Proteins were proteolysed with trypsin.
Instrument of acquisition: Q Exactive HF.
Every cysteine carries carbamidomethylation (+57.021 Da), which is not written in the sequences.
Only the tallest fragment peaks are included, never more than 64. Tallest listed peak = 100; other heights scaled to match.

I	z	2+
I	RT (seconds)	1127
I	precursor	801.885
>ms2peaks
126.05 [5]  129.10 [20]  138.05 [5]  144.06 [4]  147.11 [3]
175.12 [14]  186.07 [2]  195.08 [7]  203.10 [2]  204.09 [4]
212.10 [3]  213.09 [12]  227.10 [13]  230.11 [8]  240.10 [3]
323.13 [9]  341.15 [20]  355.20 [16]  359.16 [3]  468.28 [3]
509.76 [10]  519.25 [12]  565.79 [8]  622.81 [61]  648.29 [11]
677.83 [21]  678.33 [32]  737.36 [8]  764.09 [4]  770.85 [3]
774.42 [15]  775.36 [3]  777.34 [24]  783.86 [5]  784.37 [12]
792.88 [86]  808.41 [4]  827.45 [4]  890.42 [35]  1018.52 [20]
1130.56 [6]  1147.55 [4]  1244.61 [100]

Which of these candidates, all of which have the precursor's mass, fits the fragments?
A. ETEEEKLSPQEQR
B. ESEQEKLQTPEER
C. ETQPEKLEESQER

ETQPEKLEESQER (C). Match counts for b and y ions: 2 for A, 2 for B and 12 for C.

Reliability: 99%
Ions assigned:
- y(1), 175.12
- a(2), 203.10
- TQ-18 internal, 212.10
- b(2)-18, 213.09
- PE internal, 227.10
- TQ internal, 230.11
- b(3)-18, 341.15
- PEK internal, 355.20
- b(3), 359.16
- PEKL internal, 468.28
- y(8)(2+), 509.76
- y(4), 519.25
- y(10)(2+), 622.81
- y(5), 648.29
- y(11)-18(2+), 677.83
- y(11)-17(2+), 678.33
- y(12)(2+), 737.36
- y(6), 777.34
- precursor-18(2+), 792.88
- b(7)-18, 808.41
- y(7), 890.42
- y(8), 1018.52
- y(9), 1147.55
- y(10), 1244.61